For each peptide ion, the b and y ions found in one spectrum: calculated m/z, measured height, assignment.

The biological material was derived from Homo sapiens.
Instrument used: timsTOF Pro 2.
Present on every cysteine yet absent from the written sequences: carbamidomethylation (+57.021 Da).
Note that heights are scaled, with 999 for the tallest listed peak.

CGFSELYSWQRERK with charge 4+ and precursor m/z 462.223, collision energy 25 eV
365.128 : 810 = b3
452.160 : 879 = b4
495.267 : 258 = y7(2+)
576.799 : 999 = y8(2+)
581.202 : 921 = b5
633.341 : 284 = y9(2+)
694.286 : 758 = b6
697.862 : 896 = y10(2+)
716.416 : 672 = y5

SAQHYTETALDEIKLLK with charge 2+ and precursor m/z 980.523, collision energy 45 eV
373.281 : 557 = y3
424.194 : 509 = b4
501.376 : 999 = y4
587.257 : 893 = b5
817.348 : 183 = b7
858.529 : 471 = y7
1042.651 : 557 = y9
1143.698 : 307 = y10
1373.789 : 269 = y12
1459.670 : 423 = b13
1536.852 : 86 = y13
1587.765 : 567 = b14
1673.911 : 86 = y14

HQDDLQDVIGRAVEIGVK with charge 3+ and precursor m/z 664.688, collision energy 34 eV
381.152 : 999 = b3
496.179 : 543 = b4
692.401 : 739 = y13(2+)
715.435 : 58 = y7
748.943 : 618 = y14(2+)
788.889 : 393 = b14(2+)
806.457 : 739 = y15(2+)
845.431 : 439 = b15(2+)
852.348 : 519 = b7
863.970 : 485 = y16(2+)
873.942 : 600 = b16(2+)
923.476 : 439 = b17(2+)

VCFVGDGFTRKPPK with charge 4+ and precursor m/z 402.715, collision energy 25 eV
341.218 : 641 = y3
407.175 : 999 = b3
437.269 : 756 = y7(2+)
465.780 : 635 = y8(2+)
523.293 : 844 = y9(2+)
551.804 : 520 = y10(2+)
726.462 : 547 = y6
930.552 : 391 = y8

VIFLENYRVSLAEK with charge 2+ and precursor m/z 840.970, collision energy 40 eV
276.155 : 999 = y2
360.228 : 372 = b3
547.309 : 822 = y5
602.355 : 353 = b5
646.377 : 396 = y6
716.398 : 621 = b6
802.478 : 384 = y7
965.541 : 390 = y8
1079.584 : 591 = y9
1208.627 : 566 = y10
1221.663 : 274 = b10
1334.747 : 360 = b11
1405.784 : 231 = b12
1468.779 : 402 = y12
1534.826 : 347 = b13

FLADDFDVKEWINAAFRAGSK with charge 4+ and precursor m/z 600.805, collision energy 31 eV
261.160 : 722 = b2
332.197 : 392 = b3
404.227 : 999 = y8(2+)
447.224 : 255 = b4
461.249 : 352 = y9(2+)
517.791 : 722 = y10(2+)
518.305 : 312 = y5
610.830 : 458 = y11(2+)
665.373 : 528 = y6
675.352 : 484 = y12(2+)
736.410 : 343 = y7
739.399 : 502 = y13(2+)
788.933 : 656 = y14(2+)
807.447 : 361 = y8
824.346 : 537 = b7
846.447 : 541 = y15(2+)
919.981 : 40 = y16(2+)
921.490 : 361 = y9
977.495 : 396 = y17(2+)
1034.574 : 255 = y10
1035.008 : 370 = y18(2+)
1051.510 : 361 = b9
1349.696 : 238 = y12

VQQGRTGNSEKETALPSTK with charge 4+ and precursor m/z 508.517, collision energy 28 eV
228.134 : 999 = b2
335.193 : 674 = y3
432.245 : 436 = y4
545.329 : 714 = y5
616.366 : 674 = y6
708.347 : 539 = b13(2+)
717.414 : 412 = y7
846.457 : 491 = y8
892.450 : 333 = b17(2+)

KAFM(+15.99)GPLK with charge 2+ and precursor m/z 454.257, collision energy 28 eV
357.250 : 999 = y3
414.271 : 625 = y4
551.265 : 369 = b5
561.307 : 402 = y5
708.375 : 658 = y6
761.401 : 118 = b7
779.412 : 488 = y7

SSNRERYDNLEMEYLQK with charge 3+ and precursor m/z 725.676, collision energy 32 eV
388.255 : 311 = y3
504.728 : 999 = b8(2+)
561.750 : 779 = b9(2+)
574.258 : 201 = b5
641.803 : 58 = y10(2+)
748.333 : 590 = b12(2+)
811.402 : 649 = y6
812.855 : 720 = b13(2+)
894.386 : 681 = b14(2+)
950.928 : 337 = b15(2+)
1014.958 : 623 = b16(2+)